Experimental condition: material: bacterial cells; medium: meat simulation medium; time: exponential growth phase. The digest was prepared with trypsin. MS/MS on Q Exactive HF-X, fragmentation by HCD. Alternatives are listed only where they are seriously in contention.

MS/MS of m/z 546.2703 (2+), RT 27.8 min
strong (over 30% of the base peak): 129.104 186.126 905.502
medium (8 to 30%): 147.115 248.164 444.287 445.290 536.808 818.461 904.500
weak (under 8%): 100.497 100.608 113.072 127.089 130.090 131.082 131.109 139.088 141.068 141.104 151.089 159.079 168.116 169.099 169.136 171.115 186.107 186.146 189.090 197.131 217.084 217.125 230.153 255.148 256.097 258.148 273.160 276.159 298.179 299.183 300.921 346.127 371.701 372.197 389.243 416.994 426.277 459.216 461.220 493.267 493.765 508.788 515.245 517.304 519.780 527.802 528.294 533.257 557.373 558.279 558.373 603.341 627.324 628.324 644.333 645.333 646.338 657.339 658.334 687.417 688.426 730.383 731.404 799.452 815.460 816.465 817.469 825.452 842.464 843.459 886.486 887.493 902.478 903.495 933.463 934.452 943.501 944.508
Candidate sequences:
1. GTDSQDVIEK (confidence 90%)
Modified residues: none
Chemical formula: C44H74N12O20
Theoretical neutral mass: 1090.5142 Da
Taxon: Leuconostoc gelidum
Residues whose order the peaks leave open: G1-T2, D3-S4, D6-V7
Assigned peaks: 129.104 (y1-H2O); 147.115 (y1); 130.090 (y1-NH3); 933.463 (y8); 131.082 (a2); 159.079 (b2); 603.341 (y5); 141.068 (b2-H2O); 276.159 (y2); 258.148 (y2-H2O); 389.243 (y3); 256.097 (b3-H2O); 731.404 (y6)